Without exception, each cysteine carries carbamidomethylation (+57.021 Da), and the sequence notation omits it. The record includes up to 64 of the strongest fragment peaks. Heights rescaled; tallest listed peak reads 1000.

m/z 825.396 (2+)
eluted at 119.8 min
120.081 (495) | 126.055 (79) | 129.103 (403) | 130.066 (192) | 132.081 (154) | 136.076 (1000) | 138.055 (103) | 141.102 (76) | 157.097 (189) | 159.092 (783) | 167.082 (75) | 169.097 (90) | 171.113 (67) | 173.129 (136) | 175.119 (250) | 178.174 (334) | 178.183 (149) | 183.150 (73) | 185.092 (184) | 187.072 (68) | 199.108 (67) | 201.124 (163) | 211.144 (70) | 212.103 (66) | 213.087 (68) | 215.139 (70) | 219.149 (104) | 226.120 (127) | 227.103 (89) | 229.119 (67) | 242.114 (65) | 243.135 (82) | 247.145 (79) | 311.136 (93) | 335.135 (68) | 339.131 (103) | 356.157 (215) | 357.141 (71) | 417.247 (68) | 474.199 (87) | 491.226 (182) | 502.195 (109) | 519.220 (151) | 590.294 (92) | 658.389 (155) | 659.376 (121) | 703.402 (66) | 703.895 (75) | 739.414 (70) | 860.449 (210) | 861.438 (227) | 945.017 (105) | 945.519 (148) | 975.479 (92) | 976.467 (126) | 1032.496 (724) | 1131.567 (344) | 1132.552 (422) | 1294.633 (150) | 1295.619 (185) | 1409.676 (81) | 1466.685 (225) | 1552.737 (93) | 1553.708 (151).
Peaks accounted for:
immonium Y	136.076
a2	157.097
b2-H2O	167.082
y1	175.119
b2	185.092
b3	242.114
int. GNY	335.135
b4-NH3	339.131
b4	356.157
y3	417.247
a5	491.226
b5-NH3	502.195
b5	519.220
y5	658.389
y7	860.449
y8	975.479
y9	1032.496
y10	1131.567
y11	1294.633
y14	1552.737
Putative IDs:
  PSGNYVGDSDLQLER | 0.99
Neutral mass: 1648.777 Da

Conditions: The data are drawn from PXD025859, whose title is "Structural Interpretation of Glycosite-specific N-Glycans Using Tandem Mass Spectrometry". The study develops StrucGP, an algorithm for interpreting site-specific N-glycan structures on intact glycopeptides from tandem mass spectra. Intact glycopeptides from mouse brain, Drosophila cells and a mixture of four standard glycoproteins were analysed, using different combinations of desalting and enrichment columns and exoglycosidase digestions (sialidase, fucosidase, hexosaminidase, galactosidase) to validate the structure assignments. Conditions of this sample: organism: Mus musculus; material: brain; treatment: sialidase. Digestion was done with trypsin. Measured on Orbitrap Fusion Lumos (HCD).